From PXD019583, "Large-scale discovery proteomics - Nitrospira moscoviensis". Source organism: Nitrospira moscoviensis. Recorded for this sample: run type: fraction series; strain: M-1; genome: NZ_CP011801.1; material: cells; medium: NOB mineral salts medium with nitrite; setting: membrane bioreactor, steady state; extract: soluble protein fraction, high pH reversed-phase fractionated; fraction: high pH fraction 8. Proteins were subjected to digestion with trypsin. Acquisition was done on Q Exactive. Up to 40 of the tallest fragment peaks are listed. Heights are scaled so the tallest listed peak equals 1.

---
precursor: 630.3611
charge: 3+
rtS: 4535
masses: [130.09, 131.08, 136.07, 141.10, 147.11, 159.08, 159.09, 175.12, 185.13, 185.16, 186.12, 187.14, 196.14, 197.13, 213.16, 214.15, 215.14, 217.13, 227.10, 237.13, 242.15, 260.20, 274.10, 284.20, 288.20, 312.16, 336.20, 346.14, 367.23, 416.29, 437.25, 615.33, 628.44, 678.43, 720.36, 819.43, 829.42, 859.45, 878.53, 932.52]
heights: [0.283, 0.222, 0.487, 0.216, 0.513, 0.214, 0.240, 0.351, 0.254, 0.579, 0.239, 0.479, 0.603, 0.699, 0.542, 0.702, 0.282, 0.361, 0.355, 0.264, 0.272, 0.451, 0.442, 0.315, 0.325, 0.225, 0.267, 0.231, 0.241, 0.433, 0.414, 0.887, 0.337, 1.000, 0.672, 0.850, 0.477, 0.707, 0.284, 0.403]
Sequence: QISADYAGKDLVLVGVLK, 90%
Mods: none | Formula: C86H145N21O26 | Error: -2.9 ppm | Protein's organism: Nitrospira moscoviensis | Residues whose order the peaks leave open: Q1-I2, S3-V12, L13-V14, G15-V16
Identified fragments: y1-NH3 130.09, Y immonium 136.07, y1 147.11, a2 214.15, b2 242.15, y2 260.20, int SAD 274.10, b3-NH3 312.16, y4 416.29, y6 628.44
Probably co-isolated: VHVTPGEVLVPFPELEK [z=3] - b2 237.13, b3 336.20, b4 437.25, y5 615.33, b7 720.36, b8 819.43, y7 859.45, b9 932.52